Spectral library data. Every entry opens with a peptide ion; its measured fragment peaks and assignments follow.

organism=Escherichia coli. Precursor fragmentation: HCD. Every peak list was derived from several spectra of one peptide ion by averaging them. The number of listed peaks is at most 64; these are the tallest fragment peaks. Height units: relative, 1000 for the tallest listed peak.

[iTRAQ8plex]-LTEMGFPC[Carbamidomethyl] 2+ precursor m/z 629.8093
102.056;29 "imm(E)", 103.055;21,
104.054;59 "imm(M)", 110.072;34,
130.068;34, 133.044;45 "imm(C(cam))",
136.077;32, 139.087;55,
141.094;24, 141.103;28,
143.101;41, 143.110;16,
145.101;53, 145.110;26,
147.109;46, 149.117;35,
157.098;19, 159.093;22,
161.111;17, 162.023;40,
163.099;19, 163.112;26,
166.103;35, 175.120;56,
179.049;558 "y1", 181.045;15,
183.114;51, 187.091;38,
201.184;111, 203.185;29,
205.191;38, 219.195;100,
221.195;26, 223.202;32,
231.117;115, 259.094;21,
276.103;1000 "y2", 278.099;33,
304.228;24, 305.211;70 "intact tag",
317.196;54, 323.223;24,
333.147;53, 363.694;33,
390.300;36 "a1", 418.296;203 "b1",
440.280;135, 451.318;69,
475.314;18, 501.332;37 "b2-H2O",
519.345;47 "b2", 604.365;17,
616.345;24, 620.394;29 "a3",
622.353;18, 648.387;135 "b3",
745.385;18, 751.437;22 "a4",
779.427;68 "b4", 818.440;15 "b5-H2O",
836.450;217 "b5", 874.431;26,
955.525;100 "a6", 983.518;37 "b6"
Estimated confidence: 0.99

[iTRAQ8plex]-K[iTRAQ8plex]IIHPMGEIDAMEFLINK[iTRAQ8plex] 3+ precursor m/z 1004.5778
110.072;362 "imm(H)", 139.088;195,
141.094;155, 141.104;207,
143.101;348, 145.102;384,
145.111;201, 147.109;295,
149.117;200, 157.098;91,
161.112;128, 163.113;119,
165.119;95, 166.103;142,
175.121;119, 201.107;104 "internal PM-CO",
201.185;1000, 203.185;250,
205.192;314, 219.195;798,
221.196;216, 223.202;213,
229.102;98 "internal PM", 235.121;112 "internal HP",
259.095;79, 305.212;413 "intact tag",
323.224;114, 330.151;123,
331.211;93 "y3-NH3(2+)", 369.260;240 "b1(2+)",
415.168;195 "internal PMGE", 425.803;273 "b2(2+)",
451.320;731 "y1", 468.348;80,
482.345;257 "b3(2+)", 536.878;288,
550.382;145, 550.875;545 "b4(2+)",
565.364;509 "y2", 643.282;112 "internal PMGEID",
665.424;87, 678.449;345 "y3",
737.514;393 "b1", 743.959;83,
757.955;329 "b8(2+)", 791.529;183 "y4",
814.502;123 "b9(2+)", 850.601;249 "b2",
872.012;492 "b10(2+)", 907.530;323 "b11(2+)",
938.606;184 "y5", 952.474;211,
963.682;285 "b3", 973.051;119 "b12(2+)",
1037.573;328 "b13(2+)", 1067.647;125 "y6",
1072.752;155 "a4", 1100.742;430 "b4",
1111.615;160, 1168.145;97,
1198.679;90 "y7", 1269.723;101 "y8",
1354.776;97, 1384.740;82 "y9"
Estimated confidence: 0.99

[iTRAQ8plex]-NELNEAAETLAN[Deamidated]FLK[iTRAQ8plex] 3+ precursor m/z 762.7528
101.072;122, 102.056;433 "imm(E)",
110.072;265, 129.103;85,
136.077;311, 139.087;201,
141.094;136, 141.103;183,
143.083;93, 143.101;259,
145.101;246, 145.111;160,
147.109;213, 149.117;188,
159.092;141, 159.105;89,
161.111;123, 163.099;91,
163.112;121, 165.119;81,
166.103;176, 167.082;88,
169.134;77, 173.093;83,
175.121;169, 185.094;99,
187.146;164, 195.077;141,
197.130;82, 201.088;247,
201.184;687, 203.185;220,
205.191;255, 213.089;240,
215.141;133, 219.195;663,
221.196;211, 223.202;205,
226.084;85, 233.133;78,
235.109;87, 244.094;265,
259.095;216, 284.126;259,
305.212;315 "intact tag", 323.222;209,
419.255;204 "b1", 451.319;1000 "y1",
452.739;615, 488.258;312,
523.778;141, 548.299;291 "b2",
564.404;500 "y2", 565.415;119 "y2+i",
662.386;109, 711.477;217 "y3",
775.428;265 "b4", 826.501;310 "y4",
897.541;297 "y5", 904.468;398 "b5",
975.509;536 "b6", 1046.546;315 "b7",
1175.588;216 "b8", 1258.631;192 "b9-H2O"
Estimated confidence: 0.99